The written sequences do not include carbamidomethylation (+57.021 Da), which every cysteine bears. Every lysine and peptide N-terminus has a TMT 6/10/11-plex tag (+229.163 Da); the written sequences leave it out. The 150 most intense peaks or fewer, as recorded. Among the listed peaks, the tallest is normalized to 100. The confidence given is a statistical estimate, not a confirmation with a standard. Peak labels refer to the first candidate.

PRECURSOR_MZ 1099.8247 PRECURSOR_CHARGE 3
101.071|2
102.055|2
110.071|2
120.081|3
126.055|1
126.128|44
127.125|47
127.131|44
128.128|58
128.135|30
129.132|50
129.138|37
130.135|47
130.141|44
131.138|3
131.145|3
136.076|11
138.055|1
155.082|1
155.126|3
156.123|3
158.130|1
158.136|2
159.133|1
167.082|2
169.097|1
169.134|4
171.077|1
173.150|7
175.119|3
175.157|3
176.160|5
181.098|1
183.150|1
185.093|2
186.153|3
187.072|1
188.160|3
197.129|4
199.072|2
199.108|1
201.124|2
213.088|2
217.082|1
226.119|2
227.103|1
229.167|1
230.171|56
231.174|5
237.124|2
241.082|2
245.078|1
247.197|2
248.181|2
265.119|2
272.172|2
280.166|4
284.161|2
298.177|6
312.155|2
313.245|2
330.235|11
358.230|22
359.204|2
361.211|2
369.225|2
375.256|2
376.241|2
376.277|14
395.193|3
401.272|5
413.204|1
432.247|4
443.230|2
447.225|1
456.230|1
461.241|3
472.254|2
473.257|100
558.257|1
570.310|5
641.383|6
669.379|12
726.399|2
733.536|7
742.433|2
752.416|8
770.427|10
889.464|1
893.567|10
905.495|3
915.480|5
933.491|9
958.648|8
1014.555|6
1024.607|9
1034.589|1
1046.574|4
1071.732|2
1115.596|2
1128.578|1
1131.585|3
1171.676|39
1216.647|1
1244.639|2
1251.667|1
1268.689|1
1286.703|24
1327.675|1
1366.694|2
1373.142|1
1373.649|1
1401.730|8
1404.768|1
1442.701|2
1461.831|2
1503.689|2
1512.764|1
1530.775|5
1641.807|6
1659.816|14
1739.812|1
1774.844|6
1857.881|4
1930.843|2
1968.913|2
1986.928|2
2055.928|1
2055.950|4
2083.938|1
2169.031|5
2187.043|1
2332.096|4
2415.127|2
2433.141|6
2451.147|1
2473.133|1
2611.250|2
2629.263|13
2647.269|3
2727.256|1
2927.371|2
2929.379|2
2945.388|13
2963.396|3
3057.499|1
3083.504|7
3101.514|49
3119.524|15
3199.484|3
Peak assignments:
y1 376.277
y2 733.536
y3 893.567
y4 1024.607
y5 1171.676
y6 1286.703
y7 1401.730
y8 1530.775
y9 1659.816
y10 1774.844
b1 358.230
b2 473.257
b3 570.310
b4 669.379
b5 770.427
b6 933.491
b7 1046.574
y6-H2O 1268.689
y8-H2O 1512.764
y9-H2O 1641.807
y11-H3PO4 1857.881
y12-H3PO4 1986.928
y18-H3PO4 2727.256
b2-NH3 456.230
b5-H2O 752.416
b6-H2O 915.480
b8-H3PO4 1115.596
b9-H3PO4 1244.639
a1 330.235
a4 641.383
a5 742.433
a6 905.495
internal PV-CO 169.134
internal DP-CO 185.093
internal PV 197.129
internal VT 201.124
internal DP 213.088
internal DE-CO 217.082
internal TY-CO 237.124
internal DE 245.078
internal TY 265.119
internal PVT-H2O 280.166
internal PVT 298.177
internal DPV 312.155
internal DPVT 413.204
internal PVTY 461.241
imm(Q) 101.071
imm(E) 102.055
imm(F) 120.081
imm(Y) 136.076
tag ion 230.171
reporter 126.128
reporter 127.125
reporter 127.131
reporter 128.128
reporter 128.135
reporter 129.132
reporter 129.138
reporter 130.135
reporter 130.141
reporter 131.138
reporter 131.145
tag ion iso1 231.174
Proposed sequence: QDPVTYIS(ph)ET(ph)DEEDDFMCKK, almost certain
Error: +0.2 ppm; Explained intensity: 76%; Bond coverage: 17 of 19; Species: Homo sapiens; Order not shown by the fragments: S8-T10

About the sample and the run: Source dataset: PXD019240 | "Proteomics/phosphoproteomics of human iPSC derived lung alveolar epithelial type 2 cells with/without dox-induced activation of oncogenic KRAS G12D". The biological source of the sample is Homo sapiens. Experimental condition: strain: iPSC line with NKX2-1 GFP and SFTPC tdTomato reporters; material: iPSC-derived alveolar epithelial type 2 cells; genotype: doxycycline-inducible KRAS G12D in AAVS1; extract: phosphopeptide enrichment; tmt mix: doxycycline vs vehicle. Cleavage enzyme: trypsin. Instrument | Q Exactive HF-X. Note that fragments of known charge are reported as if singly charged.